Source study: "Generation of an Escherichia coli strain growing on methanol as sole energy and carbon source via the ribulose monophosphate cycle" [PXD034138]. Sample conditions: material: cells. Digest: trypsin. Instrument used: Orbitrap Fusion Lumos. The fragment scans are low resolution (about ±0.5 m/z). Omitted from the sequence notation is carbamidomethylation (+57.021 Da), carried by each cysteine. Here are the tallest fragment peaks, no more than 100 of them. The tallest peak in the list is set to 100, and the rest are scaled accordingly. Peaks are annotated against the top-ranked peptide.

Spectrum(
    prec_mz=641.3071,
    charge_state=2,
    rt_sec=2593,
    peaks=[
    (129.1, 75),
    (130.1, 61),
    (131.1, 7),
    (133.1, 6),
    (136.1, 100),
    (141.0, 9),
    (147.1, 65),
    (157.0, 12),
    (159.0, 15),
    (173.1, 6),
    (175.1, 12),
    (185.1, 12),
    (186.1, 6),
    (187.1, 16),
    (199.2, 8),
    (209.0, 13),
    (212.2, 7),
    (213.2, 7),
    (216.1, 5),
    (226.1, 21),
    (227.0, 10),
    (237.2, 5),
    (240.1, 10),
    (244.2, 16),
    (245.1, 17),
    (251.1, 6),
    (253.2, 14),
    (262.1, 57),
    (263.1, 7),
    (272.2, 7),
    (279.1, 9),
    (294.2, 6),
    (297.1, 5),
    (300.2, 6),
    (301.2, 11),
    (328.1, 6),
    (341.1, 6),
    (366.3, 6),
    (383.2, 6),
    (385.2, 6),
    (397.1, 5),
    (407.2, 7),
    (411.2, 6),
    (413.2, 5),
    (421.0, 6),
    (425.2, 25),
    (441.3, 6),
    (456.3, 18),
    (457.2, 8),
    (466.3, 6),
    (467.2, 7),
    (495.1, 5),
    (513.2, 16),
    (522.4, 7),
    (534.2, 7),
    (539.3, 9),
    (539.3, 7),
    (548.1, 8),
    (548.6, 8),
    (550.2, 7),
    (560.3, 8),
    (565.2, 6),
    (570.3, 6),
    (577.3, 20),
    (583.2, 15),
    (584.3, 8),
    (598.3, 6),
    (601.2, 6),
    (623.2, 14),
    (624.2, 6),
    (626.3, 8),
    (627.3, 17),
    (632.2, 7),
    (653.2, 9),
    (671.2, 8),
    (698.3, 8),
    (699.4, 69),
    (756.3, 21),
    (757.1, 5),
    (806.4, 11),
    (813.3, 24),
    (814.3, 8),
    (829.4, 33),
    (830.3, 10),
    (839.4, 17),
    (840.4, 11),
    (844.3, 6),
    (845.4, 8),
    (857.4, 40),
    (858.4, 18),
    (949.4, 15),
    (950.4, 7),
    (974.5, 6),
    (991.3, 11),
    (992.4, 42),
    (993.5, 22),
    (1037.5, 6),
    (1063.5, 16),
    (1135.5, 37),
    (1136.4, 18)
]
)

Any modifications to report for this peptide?
No.

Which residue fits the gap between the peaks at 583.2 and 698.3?
A difference of 115.1 is observed; it matches aspartate (D), residue mass 115.0.

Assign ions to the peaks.
129.1: y1-H2O
136.1: imm Y
147.1: y1
159.0: a2
187.1: b2
244.2: y2-H2O
245.1: y2-NH3
262.1: y2
272.2: a3
300.2: b3
407.2: y3-H2O
425.2: y3
456.3: b4
565.2: y5-H2O
583.2: y5
584.3: b5
698.3: y6
699.4: b6
756.3: b7
757.1: b7 13C
839.4: b8-H2O
857.4: b8
858.4: b8 13C
1135.5: b10
1136.4: b10 13C

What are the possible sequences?
GELRQDGTYDK
Match confidence: 99%

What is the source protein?
Lysine/arginine/ornithine-binding periplasmic protein (argT, P09551), residues 237 to 247.